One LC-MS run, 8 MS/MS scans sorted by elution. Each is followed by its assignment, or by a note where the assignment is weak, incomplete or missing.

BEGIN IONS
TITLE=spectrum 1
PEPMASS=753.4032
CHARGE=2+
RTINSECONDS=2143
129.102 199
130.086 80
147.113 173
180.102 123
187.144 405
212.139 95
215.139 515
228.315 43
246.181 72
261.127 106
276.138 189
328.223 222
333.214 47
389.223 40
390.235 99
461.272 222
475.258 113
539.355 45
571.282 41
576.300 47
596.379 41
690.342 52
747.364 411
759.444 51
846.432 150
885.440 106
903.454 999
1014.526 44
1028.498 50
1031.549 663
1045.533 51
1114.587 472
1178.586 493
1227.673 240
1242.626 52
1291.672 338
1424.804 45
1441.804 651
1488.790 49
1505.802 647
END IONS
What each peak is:
147.113  y_1 +K
246.181  y_2 +V
333.214  y_3 +S
390.235  y_4 +G
461.272  y_5 +A
576.300  y_6 +D
690.342  y_7 +N
747.364  y_8 +G
846.432  y_9 +V
903.454  y_10 +G
1031.549  y_11 +K
1178.586  y_12 +M(ox)
1291.672  y_13 +I
215.139  b_2 +TL
328.223  b_3 +I
475.258  b_4 +M(ox)
759.444  b_7 +KGV
1045.533  b_10 +GND
129.102  y_1-H2O
130.086  y_1-NH3
885.440  y_10-H2O
1014.526  y_11-NH3
1114.587  y_12-CH4SO
1227.673  y_13-CH4SO
539.355  b_5-CH4SO
596.379  b_6-CH4SO
1242.626  b_13-H2O
187.144  a_2
1505.802  precursor
261.127  int. IM(ox)
276.138  int. M(ox)K
389.223  int. IM(ox)K
Rank 1: TLIM(ox)KGVGNDAGSVK
Match confidence: 0.99
Elemental formula: C63H112N18O22S | Intensity explained: 87% | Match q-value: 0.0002 | Protein match: PilA1 (pilA1, B6SE73) | Protein positions: 115-129

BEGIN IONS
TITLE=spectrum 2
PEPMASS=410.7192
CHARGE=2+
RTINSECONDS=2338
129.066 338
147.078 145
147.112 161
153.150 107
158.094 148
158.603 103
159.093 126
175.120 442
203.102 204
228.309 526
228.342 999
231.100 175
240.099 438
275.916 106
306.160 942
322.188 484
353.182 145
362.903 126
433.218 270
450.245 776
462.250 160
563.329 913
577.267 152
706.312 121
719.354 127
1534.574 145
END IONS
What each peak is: none made
Rank 1: unassigned

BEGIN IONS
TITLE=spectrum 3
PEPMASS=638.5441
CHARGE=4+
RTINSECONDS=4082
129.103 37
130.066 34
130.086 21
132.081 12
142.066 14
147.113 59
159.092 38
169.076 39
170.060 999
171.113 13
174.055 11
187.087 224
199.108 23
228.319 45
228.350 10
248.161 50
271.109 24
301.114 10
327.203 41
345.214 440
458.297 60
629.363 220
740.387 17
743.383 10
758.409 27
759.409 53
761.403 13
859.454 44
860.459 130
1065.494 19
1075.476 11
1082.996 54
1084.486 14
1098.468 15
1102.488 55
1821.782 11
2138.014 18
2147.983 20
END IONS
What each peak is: none made
Rank 1: unknown

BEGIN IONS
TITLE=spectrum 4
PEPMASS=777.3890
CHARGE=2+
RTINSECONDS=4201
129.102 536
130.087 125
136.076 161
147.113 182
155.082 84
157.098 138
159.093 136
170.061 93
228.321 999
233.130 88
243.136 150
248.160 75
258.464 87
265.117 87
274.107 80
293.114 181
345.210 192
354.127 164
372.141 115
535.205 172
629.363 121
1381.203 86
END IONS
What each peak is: none made
Rank 1: unassigned

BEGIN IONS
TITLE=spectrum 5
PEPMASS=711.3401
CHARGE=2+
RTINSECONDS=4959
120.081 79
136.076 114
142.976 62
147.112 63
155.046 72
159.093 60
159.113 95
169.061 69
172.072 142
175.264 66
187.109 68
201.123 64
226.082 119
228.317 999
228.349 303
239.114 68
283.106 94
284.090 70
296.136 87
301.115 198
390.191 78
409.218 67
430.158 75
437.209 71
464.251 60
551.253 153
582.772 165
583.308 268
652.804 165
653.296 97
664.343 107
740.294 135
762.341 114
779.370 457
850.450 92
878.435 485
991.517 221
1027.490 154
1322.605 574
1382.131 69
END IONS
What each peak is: none made
Rank 1: none found

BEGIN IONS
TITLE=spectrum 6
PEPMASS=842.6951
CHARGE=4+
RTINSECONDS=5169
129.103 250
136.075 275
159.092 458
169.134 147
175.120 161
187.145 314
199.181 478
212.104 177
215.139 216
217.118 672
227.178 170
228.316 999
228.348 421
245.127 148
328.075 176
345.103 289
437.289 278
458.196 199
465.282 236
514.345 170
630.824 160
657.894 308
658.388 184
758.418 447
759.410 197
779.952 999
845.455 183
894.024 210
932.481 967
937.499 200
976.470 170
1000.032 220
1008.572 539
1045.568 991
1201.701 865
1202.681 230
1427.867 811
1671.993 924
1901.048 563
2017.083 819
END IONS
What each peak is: none made
Rank 1: unassigned

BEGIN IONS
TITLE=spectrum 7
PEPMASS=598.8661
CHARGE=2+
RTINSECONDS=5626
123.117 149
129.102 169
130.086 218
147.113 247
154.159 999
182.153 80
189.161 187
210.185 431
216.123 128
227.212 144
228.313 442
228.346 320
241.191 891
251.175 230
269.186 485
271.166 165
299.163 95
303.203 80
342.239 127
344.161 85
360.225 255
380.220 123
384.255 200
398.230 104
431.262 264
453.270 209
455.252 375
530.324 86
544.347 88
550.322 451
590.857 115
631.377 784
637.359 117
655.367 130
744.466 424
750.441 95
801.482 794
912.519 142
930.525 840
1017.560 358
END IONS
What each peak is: none made
Rank 1: unidentified

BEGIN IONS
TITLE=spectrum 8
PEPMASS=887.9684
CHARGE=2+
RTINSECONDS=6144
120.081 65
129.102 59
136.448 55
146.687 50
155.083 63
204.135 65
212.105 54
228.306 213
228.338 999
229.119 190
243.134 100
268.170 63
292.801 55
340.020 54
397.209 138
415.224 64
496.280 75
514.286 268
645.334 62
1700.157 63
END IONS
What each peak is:
243.134  b_2 +EL
514.286  b_5 +VTA
645.334  b_6 +M
229.119  y_2-H2O
496.280  b_5-H2O
397.209  int. PGLE
120.081  imm(F)
Rank 1: ELVTAMLFQIDPGLEV
Match confidence: 0.60

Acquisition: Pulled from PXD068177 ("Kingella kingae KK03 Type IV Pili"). Material from Kingella kingae PYKK081 was analysed. Pili sheared from plate-grown bacteria, ultracentrifuged and ammonium sulfate precipitated; PreOmics iST in-solution LysC/trypsin digestion; nano UPLC on Orbitrap Exploris 480, data-dependent acquisition; MaxQuant search. Enzyme used for proteolysis: trypsin. Acquisition was done on Orbitrap Exploris 480.